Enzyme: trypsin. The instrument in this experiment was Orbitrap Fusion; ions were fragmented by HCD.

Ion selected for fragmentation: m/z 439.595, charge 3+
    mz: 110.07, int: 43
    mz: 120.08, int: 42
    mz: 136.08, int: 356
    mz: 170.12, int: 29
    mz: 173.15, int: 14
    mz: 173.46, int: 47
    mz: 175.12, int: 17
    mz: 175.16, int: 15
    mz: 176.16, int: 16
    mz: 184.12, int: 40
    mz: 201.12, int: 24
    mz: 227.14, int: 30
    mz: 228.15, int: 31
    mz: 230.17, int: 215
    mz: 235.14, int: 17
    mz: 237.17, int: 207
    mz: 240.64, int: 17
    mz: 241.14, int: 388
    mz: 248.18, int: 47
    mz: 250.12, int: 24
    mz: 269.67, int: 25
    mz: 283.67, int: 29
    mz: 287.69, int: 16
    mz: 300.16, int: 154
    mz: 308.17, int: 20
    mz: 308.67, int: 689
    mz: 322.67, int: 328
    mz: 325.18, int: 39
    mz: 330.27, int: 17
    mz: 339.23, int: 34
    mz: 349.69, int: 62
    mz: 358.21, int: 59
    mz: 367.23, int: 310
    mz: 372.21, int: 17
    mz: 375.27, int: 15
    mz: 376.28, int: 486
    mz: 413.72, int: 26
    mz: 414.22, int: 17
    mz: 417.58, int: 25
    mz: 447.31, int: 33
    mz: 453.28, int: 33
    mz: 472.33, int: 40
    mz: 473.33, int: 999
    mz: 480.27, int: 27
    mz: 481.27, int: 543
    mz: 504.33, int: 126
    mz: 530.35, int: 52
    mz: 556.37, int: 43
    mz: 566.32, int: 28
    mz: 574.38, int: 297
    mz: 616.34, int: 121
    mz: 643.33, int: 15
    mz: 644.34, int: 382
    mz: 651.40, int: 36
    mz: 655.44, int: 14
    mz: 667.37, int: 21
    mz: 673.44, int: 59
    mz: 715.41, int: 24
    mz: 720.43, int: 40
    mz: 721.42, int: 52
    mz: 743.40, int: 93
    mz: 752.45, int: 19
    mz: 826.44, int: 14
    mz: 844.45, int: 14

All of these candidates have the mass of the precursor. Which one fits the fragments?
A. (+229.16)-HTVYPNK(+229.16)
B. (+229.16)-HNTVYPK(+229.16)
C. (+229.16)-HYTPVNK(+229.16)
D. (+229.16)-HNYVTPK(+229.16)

Pick D, (+229.16)-HNYVTPK(+229.16). b and y ions with a match: 3 for A, 8 for B, 3 for C and 15 for D.

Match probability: 99%
Matched peaks: 473.33 is y2 | 481.27 is b2 | 376.28 is y1 | 241.14 is b2(2+) | 644.34 is b3 | 136.08 is immonium Y | 322.67 is b3(2+) | 367.23 is b1 | 574.38 is y3 | 230.17 is intact tag | 237.17 is y2(2+) | 616.34 is a3 | 743.40 is b4 | 673.44 is y4 | 556.37 is y3-H2O | 110.07 is immonium H | 184.12 is b1(2+) | 339.23 is a1 | 453.28 is a2 | 413.72 is b5-H2O(2+) | 715.41 is a4 | 201.12 is int(VT) | 372.21 is b4(2+) | 414.22 is b5-NH3(2+) | 287.69 is y3(2+) | 844.45 is b5 | 826.44 is b5-H2O | 655.44 is y4-H2O
Likely co-fragmented peptide: (+229.16)-HAQTFGAK(+229.16), charge 3, m/z 439.93; its peaks: 447.31 is y2 | 504.33 is y3 | 566.32 is b3 | 651.40 is y4 | 667.37 is b4 | 752.45 is y5